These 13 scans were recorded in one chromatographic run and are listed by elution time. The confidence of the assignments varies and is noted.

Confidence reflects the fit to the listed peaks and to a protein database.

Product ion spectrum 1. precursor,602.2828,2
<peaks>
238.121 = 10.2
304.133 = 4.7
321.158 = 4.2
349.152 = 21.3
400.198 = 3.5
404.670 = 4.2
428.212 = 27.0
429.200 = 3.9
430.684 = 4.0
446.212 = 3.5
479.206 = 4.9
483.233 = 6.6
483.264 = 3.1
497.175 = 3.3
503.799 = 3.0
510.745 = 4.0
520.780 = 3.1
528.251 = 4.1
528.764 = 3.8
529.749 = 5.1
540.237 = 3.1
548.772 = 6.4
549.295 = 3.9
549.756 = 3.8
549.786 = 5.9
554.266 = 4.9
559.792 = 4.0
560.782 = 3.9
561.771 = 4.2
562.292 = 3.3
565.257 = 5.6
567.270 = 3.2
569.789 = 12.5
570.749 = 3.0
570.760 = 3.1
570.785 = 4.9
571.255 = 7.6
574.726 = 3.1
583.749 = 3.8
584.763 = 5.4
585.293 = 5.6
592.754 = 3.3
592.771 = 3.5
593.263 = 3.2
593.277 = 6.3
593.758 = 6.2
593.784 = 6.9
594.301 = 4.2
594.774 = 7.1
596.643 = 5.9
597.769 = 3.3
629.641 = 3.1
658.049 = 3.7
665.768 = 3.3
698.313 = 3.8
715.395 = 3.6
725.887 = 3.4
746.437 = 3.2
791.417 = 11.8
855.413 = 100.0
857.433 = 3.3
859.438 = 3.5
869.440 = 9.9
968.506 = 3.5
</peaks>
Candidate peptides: none found

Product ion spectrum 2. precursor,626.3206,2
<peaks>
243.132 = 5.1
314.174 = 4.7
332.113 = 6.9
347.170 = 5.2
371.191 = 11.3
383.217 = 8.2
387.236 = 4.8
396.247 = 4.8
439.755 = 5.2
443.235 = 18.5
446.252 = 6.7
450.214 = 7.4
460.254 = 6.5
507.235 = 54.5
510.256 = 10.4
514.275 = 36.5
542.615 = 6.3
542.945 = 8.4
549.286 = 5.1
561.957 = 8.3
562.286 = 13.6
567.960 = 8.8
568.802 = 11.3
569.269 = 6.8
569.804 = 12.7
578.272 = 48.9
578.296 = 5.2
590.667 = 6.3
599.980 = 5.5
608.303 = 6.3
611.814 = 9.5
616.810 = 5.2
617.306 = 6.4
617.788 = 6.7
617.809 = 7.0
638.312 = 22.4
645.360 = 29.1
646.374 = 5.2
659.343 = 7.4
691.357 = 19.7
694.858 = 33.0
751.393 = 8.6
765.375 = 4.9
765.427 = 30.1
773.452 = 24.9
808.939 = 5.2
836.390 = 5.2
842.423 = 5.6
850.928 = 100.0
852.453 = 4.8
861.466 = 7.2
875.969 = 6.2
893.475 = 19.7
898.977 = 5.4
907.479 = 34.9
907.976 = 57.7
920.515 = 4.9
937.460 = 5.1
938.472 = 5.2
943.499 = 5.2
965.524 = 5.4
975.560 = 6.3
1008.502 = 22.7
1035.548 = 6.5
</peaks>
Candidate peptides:
1. DTDFKLN[+0.9840]ELR (confidence 40%)
Annotated peaks:
y5	645.360
y6	773.452
y9++	568.802
precursor-NH3++	617.809
b3	332.113
y8	1035.548
precursor-H2O++	617.306
y7	920.515
y6++	387.236
y5-H2O++	314.174

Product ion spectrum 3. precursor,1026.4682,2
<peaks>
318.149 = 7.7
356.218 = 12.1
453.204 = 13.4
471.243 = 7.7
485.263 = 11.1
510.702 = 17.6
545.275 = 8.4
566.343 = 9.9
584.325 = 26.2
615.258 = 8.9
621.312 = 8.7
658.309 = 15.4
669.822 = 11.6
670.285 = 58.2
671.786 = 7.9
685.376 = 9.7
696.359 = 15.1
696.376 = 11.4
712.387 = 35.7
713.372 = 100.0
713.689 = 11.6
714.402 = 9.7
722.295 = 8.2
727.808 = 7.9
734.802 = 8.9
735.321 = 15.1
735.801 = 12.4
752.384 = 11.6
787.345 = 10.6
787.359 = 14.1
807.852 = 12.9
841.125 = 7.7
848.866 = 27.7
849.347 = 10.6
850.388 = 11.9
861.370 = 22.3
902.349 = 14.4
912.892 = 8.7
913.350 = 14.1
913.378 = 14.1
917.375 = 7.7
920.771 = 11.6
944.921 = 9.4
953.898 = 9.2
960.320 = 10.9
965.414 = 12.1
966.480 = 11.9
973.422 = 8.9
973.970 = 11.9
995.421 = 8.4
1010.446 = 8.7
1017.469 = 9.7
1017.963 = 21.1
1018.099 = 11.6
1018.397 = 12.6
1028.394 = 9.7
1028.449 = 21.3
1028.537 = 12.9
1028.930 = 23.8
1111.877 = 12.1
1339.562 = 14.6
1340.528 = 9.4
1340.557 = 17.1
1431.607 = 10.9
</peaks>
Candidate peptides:
1. LLELDQ[+0.9840]PPQDDEDPDSPK (confidence 70%)
Annotated peaks:
b6	713.372
y12++	670.285
y15++	848.866
b5	584.325
precursor-NH3++	1017.963
y12 isotope	1340.557
y6	658.309
y12	1339.562
y16++	913.378
b3	356.218
y7	787.345
a6	685.376
precursor-H2O++	1017.469
y13++	734.802
internal LELD	471.243

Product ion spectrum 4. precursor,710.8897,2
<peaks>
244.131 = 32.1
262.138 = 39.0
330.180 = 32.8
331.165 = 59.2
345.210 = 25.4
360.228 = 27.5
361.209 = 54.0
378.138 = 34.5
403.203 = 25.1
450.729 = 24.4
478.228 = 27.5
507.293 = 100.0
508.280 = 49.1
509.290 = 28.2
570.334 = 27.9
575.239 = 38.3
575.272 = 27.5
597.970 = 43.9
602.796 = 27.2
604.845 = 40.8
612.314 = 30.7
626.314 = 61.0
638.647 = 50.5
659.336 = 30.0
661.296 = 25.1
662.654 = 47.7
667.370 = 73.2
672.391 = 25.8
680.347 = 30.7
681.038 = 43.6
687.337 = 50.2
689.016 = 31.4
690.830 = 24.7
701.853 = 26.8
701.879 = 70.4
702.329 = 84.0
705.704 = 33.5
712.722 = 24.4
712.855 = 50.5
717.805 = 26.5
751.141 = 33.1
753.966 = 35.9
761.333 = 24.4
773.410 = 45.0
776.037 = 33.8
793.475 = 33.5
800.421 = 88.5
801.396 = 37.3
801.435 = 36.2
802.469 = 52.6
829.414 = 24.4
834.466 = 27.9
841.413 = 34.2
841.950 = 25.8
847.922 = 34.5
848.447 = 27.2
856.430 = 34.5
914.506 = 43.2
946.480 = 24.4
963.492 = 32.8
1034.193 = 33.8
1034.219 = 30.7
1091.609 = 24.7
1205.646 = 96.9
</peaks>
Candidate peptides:
1. SKDNELLLFVN[+0.9840]K (confidence 65%)
2. SKDN[+0.9840]ELLLFVNK (confidence 5%)
The doubt is over which residue is modified.
Annotated peaks (best match):
y10	1205.646
b7	800.421
y11++	667.370
precursor-H2O++	701.879
b3	331.165
y3	361.209
b6	687.337
y4	508.280
y2	262.138
y2-H2O	244.131
a6	659.336
internal LFV	360.228

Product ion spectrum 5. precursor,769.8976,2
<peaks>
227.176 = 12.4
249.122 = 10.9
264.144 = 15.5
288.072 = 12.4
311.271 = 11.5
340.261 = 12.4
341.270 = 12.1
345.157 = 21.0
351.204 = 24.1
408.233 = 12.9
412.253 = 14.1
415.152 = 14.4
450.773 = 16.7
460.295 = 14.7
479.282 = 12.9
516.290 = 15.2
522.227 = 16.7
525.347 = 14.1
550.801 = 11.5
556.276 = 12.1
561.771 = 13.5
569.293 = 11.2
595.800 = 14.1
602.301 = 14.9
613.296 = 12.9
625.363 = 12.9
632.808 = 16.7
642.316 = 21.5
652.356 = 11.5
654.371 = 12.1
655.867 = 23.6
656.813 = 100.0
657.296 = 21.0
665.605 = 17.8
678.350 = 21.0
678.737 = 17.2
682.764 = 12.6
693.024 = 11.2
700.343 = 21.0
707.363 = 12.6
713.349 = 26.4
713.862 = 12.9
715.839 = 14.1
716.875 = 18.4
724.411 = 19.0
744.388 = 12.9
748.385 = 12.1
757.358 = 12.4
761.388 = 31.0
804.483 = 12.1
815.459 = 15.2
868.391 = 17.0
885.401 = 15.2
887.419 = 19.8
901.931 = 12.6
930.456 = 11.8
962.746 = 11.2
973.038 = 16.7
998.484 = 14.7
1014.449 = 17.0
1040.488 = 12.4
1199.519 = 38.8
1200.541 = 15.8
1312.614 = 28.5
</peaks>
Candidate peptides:
1. IILGQEQDSFGGKF (confidence 99%)
Annotated peaks:
y12++	656.813
y11	1199.519
precursor-NH3++	761.388
y12	1312.614
y13++	713.349
y3	351.204
y6	642.316
b13-H2O++	678.350
y8-NH3	868.391
y9	1014.449
y8	885.401
internal ILGQ	412.253
b5	525.347
b2	227.176
b3	340.261
y7	757.358
b6	654.371

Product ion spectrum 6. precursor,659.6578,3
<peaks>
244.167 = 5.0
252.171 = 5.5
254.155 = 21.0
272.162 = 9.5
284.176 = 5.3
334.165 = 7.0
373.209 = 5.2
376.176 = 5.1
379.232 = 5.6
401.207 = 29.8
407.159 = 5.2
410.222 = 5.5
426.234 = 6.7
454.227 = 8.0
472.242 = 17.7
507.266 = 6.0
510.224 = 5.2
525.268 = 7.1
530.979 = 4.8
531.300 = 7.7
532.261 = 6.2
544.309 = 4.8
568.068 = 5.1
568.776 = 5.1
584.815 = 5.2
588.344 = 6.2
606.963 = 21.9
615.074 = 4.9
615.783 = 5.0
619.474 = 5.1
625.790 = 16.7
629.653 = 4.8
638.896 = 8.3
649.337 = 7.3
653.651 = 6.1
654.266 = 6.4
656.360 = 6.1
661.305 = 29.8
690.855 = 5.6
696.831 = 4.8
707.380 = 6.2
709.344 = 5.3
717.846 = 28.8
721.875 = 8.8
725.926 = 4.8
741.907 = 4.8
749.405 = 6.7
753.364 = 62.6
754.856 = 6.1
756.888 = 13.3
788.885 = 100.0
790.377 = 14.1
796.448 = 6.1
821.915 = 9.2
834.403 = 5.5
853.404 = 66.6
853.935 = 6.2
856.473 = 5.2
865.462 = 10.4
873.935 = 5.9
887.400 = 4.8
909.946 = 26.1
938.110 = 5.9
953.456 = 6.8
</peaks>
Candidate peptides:
1. ASLEAAIADAEQ[+0.9840]RGEM[+15.9949]AVK (confidence 65%)
Annotated peaks:
y15++	788.885
y16++	853.404
y14++	753.364
y12++	661.305
b4	401.207
y13++	717.846
y17++	909.946
y17+++	606.963
b5	472.242
y11++	625.790
y15-CH4SO++	756.888
b3	272.162
b5-H2O	454.227
b6-H2O	525.268
y18++	953.456
precursor-H2O+++	653.651
b7	656.360
a4	373.209
a3	244.167

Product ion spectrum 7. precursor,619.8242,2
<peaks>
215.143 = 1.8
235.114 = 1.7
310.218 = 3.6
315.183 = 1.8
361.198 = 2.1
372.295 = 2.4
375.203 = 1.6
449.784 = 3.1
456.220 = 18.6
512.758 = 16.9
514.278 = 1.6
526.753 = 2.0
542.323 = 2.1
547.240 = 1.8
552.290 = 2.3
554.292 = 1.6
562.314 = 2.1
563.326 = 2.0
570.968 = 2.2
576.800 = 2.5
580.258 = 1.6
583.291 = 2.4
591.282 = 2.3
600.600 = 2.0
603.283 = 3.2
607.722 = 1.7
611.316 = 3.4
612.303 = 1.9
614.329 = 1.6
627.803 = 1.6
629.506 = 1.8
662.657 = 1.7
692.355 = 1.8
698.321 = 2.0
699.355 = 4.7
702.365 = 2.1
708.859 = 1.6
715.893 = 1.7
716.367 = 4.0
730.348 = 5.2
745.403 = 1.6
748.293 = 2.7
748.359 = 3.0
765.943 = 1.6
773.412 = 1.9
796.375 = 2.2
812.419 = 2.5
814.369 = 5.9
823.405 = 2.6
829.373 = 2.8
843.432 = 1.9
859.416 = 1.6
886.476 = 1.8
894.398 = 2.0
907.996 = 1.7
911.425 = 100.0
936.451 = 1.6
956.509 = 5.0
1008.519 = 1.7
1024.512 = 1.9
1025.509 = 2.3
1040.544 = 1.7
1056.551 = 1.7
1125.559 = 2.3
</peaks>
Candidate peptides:
1. ITIPN[+0.9840]FSGNFK (confidence 90%)
2. ITIPNFSGN[+0.9840]FK (confidence 5%)
The doubt is over which residue is modified.
Annotated peaks (best match):
y8	911.425
y8++	456.220
y9++	512.758
y7	814.369
y6	699.355
b3-H2O	310.218
precursor-NH3++	611.316
y9 isotope	1025.509
y10	1125.559
y7-H2O	796.375
y8-NH3	894.398
y9	1024.512
b2	215.143

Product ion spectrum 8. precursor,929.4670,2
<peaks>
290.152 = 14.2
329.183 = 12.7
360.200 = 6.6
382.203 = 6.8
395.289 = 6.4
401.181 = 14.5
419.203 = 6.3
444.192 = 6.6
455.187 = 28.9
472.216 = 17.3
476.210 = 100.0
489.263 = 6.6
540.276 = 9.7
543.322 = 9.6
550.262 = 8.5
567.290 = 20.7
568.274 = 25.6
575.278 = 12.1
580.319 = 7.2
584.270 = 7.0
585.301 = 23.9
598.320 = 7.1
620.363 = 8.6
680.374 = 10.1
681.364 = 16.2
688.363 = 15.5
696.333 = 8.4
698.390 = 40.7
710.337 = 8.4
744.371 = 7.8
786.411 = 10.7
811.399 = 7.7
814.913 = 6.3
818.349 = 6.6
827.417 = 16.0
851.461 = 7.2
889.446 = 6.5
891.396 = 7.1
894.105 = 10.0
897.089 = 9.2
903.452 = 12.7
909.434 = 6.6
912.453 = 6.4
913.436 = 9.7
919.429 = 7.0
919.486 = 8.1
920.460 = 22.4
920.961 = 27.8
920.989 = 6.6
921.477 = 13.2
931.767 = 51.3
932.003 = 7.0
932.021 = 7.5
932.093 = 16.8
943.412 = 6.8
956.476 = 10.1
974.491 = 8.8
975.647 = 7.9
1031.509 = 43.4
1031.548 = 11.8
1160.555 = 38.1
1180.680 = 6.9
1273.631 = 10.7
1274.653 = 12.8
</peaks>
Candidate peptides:
1. GTAGNALIEGASQLVGEN[+0.9840]R (confidence 95%)
Annotated peaks:
y4	476.210
y10	1031.509
b8	698.390
y11	1160.555
b6-NH3	455.187
precursor-NH3++	920.961
b7-NH3	568.274
b7	585.301
precursor-H2O++	920.460
b7-H2O	567.290
b6	472.216
b8-NH3	681.364
b9	827.417
y6	688.363
b5	401.181
internal SQL	329.183
y8	903.452
y5	575.278
y15++	786.411
y12	1273.631
b8-H2O	680.374
y9-H2O	956.476
y9	974.491
y16++	814.913

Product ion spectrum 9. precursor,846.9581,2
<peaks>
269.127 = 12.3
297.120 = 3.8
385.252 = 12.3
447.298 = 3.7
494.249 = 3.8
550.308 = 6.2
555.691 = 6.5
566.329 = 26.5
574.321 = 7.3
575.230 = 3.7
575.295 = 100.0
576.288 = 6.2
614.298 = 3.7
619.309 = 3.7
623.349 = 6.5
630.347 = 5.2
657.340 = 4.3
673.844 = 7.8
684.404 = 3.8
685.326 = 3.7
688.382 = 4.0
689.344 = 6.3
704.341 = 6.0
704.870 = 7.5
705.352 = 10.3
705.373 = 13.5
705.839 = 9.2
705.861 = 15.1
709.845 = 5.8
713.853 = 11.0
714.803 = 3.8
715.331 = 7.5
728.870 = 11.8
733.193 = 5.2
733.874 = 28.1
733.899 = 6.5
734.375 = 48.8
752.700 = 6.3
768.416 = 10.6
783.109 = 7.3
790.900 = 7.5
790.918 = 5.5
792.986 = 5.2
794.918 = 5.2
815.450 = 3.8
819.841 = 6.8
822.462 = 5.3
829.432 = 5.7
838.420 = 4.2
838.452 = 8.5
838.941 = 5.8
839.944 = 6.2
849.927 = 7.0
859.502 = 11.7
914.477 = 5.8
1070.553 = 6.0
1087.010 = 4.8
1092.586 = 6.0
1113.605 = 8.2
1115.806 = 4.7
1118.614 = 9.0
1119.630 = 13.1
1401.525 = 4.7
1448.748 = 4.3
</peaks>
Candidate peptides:
1. LLGPNAGPDGLIPW[+15.9949]TR (confidence 35%)
Annotated peaks:
y4	575.295
y14++ isotope	734.375
y14++	733.874
b6	566.329
y13++	705.352
b12	1118.614
precursor-NH3++	838.452
b7	623.349
y9	1070.553
y14-H2O	1448.748
y5	688.382

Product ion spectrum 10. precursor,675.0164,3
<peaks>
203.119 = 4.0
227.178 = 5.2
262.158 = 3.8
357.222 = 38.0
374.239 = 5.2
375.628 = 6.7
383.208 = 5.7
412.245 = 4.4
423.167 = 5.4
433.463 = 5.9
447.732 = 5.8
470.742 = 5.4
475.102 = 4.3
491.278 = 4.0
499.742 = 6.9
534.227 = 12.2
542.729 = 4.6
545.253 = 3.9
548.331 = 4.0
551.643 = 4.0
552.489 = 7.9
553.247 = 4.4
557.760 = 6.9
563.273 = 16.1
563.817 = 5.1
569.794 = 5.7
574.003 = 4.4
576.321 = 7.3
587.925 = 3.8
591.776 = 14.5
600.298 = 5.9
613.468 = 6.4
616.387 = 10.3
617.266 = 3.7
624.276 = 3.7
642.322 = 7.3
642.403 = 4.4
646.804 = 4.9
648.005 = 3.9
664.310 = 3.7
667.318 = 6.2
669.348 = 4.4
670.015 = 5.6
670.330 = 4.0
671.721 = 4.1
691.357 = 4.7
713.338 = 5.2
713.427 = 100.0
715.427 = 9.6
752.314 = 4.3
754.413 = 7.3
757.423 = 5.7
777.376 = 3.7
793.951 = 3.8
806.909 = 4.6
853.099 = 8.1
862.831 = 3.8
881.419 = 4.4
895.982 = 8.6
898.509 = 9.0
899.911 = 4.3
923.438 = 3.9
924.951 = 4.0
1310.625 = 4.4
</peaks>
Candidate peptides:
1. LLFW[+15.9949]GGSYGGAGQPQLISR (confidence 40%)
Annotated peaks:
y6	713.427
y6++	357.222
y5	616.387
y8	898.509
b4	576.321
b2	227.178
b3	374.239
precursor-NH3+++	669.348
y7-H2O++	412.245
b13	1310.625
a4	548.331
y2	262.158

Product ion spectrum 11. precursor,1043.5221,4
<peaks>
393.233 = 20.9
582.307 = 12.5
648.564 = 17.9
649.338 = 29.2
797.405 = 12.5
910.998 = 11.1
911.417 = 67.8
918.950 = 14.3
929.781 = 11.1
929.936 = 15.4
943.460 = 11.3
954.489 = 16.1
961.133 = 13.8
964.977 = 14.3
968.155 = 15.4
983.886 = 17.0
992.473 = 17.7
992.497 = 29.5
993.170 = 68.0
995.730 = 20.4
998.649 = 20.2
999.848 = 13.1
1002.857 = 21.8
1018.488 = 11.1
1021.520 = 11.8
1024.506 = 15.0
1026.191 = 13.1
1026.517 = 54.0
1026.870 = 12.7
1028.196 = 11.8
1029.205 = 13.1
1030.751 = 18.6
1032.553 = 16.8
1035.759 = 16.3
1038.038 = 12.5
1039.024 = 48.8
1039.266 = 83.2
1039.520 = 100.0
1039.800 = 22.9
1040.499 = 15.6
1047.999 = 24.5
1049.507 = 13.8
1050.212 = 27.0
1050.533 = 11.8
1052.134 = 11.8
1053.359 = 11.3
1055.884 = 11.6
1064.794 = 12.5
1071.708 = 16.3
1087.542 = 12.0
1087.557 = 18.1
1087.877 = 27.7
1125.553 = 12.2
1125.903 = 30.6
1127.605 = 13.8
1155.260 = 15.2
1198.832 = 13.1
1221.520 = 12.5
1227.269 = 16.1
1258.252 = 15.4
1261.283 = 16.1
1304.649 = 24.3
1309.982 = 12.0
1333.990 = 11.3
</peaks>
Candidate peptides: no peptide assigned

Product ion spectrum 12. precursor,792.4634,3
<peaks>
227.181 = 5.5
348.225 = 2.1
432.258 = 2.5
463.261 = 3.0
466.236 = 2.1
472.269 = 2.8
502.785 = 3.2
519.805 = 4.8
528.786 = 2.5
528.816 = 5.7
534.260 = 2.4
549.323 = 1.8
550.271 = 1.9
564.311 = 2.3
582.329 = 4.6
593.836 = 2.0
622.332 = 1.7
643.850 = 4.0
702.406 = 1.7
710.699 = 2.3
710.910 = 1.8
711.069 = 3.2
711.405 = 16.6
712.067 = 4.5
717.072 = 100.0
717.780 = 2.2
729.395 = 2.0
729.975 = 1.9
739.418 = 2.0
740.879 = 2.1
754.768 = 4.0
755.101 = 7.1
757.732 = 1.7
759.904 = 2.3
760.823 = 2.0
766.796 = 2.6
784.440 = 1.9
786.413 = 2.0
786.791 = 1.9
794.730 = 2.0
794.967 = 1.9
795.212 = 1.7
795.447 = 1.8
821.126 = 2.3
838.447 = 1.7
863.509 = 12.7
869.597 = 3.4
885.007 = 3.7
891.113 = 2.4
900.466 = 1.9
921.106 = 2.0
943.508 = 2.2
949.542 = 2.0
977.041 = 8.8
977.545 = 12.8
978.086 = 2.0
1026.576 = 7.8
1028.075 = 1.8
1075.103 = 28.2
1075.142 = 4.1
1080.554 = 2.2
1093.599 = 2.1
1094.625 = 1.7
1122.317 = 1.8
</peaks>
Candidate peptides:
1. LLPVGQTVFITIETPD[-18.0106]GIPVKR (confidence 35%)
Annotated peaks:
y20+++	717.072
y20++	1075.103
y18++ isotope	977.545
y8	863.509
y18++	977.041
y19++	1026.576
y21+++ isotope	755.101
y21+++	754.768
y8++	432.258
y10	1093.599
precursor-NH3+++	786.791
y14++	784.440
y13++	710.910

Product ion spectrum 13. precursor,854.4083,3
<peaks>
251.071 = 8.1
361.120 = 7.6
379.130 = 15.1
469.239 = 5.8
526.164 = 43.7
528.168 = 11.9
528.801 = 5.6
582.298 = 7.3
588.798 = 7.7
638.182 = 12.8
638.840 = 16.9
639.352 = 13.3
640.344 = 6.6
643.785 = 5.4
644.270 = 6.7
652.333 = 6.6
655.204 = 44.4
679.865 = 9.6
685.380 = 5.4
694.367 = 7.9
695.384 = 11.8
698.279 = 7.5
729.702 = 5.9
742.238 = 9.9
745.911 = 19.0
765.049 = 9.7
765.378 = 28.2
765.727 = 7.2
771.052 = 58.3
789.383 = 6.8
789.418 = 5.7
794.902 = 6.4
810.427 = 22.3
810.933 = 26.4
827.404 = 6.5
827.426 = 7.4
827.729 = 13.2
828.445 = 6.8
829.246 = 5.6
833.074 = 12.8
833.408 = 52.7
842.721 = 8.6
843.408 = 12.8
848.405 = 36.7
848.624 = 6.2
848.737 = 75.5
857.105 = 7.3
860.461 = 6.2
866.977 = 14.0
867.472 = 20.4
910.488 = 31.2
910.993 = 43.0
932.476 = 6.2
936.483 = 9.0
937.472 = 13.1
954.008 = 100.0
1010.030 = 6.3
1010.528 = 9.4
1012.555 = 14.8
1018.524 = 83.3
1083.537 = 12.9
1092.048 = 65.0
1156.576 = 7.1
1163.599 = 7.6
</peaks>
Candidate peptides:
1. M[+31.9898]SQM[+15.9949]ESSIETIINIFHQYSVR (confidence 85%)
Annotated peaks:
y16++	954.008
y17++	1018.524
precursor-NH3+++	848.737
y18++	1092.048
y19+++	771.052
b5	655.204
b4	526.164
y15++ isotope	910.993
precursor-H2O+++	848.405
y15++	910.488
y13++ isotope	810.933
y13++	810.427
y14++ isotope	867.472
y12++	745.911
y10++	638.840
b3	379.130
y14++	866.977
y18-NH3++	1083.537
b5-NH3	638.182
precursor-CH4SO+++	833.074
y11++	695.384
b6	742.238
y17-NH3++ isotope	1010.528
y7	936.483
b2	251.071
y9	1163.599
b3-H2O	361.120
y9++	582.298
y5	652.333
y17-NH3++	1010.030

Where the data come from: The sample derives from Bos taurus. Sample conditions: material: feces; setting: rewilded free-ranging herd, forest and coastal foraging; extract: microbial cell protein, in-gel tryptic digest. Digestion was done with trypsin. Instrument used: timsTOF Pro.